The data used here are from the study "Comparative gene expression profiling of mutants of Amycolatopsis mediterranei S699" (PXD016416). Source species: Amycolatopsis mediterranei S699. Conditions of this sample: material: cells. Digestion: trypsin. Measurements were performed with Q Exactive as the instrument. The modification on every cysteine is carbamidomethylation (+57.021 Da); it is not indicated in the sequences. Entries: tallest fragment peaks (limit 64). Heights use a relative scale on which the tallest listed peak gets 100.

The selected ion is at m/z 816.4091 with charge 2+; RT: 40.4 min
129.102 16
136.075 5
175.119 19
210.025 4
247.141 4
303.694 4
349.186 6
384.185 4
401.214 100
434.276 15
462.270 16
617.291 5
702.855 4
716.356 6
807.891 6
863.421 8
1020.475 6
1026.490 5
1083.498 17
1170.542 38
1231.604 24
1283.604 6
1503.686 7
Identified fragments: y1 +R 175.119, y3 +PE 401.214, y5 +TD 617.291, y6 +V 716.356, y7 +F 863.421, y8 +Y 1026.490, y9 +G 1083.498, y10 +S 1170.542, y11 +I 1283.604, y13 +GY 1503.686, b3 +KGY 349.186, b4 +I 462.270, b11 1231.604, y3-NH3 384.185, a4 434.276, prec-NH3++ 807.891, int FV 247.141, Imm-Y 136.075
Match: KGYISGYFVTDPER
Certainty: 0.99
Molecular formula: C75H110N18O23
Monoisotopic mass: 1630.7991 Da
Precursor error: +2.8 ppm
Intensity explained: 89%
Backbone bonds with an ion: 10 of 13
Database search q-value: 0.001
Observed mass: 1630.804 Da
Termini: one end was not made by the enzyme
Residues whose order the peaks leave open: G2-Y3, T10-D11, P12-E13